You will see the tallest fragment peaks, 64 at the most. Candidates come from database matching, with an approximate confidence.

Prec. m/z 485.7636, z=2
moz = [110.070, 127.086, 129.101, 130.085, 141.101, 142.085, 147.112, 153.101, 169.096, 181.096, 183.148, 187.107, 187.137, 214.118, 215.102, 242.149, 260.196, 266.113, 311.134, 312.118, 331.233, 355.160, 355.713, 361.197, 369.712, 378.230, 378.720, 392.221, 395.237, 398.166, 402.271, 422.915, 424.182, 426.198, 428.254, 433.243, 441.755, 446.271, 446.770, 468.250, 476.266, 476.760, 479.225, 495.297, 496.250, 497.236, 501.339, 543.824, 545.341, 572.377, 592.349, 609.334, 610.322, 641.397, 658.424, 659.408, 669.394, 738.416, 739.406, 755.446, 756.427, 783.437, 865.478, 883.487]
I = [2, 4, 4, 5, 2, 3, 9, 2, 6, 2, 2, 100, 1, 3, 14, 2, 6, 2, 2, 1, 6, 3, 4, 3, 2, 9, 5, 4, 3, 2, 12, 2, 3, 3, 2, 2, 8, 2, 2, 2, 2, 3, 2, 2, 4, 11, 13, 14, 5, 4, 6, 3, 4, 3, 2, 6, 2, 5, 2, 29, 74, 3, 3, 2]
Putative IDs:
1. DVN(-nh3)SAVAAIK, probable, 90%
Modified residues: ammonia loss on N3
Matched intensity: 62%
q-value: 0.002
Residues the ladder does not order: none
Marked peaks: 129.10 [y1-H2O], 130.09 [y1-NH3], 147.11 [y1], 187.11 [a2], 215.10 [b2], 242.15 [internal-AVA], 260.20 [y2], 312.12 [b3], 331.23 [y3], 355.16 [internal-VN(-nh3)SA], 369.71 [y8-H2O^2+], 378.72 [y8^2+], 402.27 [y4], 428.25 [y9^2+], 476.76 [precursor-H2O^2+], 501.34 [y5], 572.38 [y6], 641.40 [y7-H2O], 659.41 [y7], 738.42 [y8-H2O], 739.41 [y8-NH3], 756.43 [y8]

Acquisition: The study's record names Yarrowia lipolytica and Rhodotorula toruloides. Experimental condition: strain: IFO0880; material: cells; method: label-free data-dependent acquisition, Orbitrap Fusion Lumos. Protease used: trypsin. Precursors were fragmented using HCD.